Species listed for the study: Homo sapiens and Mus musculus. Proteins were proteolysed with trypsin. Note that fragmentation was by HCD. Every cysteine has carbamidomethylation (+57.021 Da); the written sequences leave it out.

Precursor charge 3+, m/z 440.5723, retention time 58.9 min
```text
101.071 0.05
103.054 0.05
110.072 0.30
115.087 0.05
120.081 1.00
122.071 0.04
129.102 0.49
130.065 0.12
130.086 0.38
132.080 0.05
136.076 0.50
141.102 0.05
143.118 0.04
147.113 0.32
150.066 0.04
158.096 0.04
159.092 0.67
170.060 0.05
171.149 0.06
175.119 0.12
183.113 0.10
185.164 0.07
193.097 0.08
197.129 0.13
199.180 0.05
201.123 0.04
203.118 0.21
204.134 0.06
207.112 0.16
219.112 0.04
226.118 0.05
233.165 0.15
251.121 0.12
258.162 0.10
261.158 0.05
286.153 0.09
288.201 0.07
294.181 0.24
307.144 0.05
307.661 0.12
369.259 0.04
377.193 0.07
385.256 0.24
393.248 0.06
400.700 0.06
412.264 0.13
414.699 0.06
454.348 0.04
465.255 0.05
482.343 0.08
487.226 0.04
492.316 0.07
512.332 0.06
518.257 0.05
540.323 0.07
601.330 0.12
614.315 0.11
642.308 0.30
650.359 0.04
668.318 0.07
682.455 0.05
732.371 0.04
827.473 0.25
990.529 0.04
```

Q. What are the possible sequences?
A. GYRQHWVVFK (confidence 0.99)

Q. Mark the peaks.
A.
  147.113 y1
  294.181 y2
  393.248 y3
  197.129 y3++
  492.316 y4
  377.193 b3
  642.308 b5
  414.699 b6++
  129.102 y1-H2O
  130.086 y1-NH3
  193.097 a2
  614.315 a5
  258.162 WV-CO internal
  286.153 WV internal
  101.071 imm Q
  110.072 imm H
  120.081 imm F
  136.076 imm Y
  159.092 imm W

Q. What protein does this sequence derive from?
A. Fermitin family homolog 3 (FERMT3, Q86UX7, Homo sapiens), residues 372 to 381.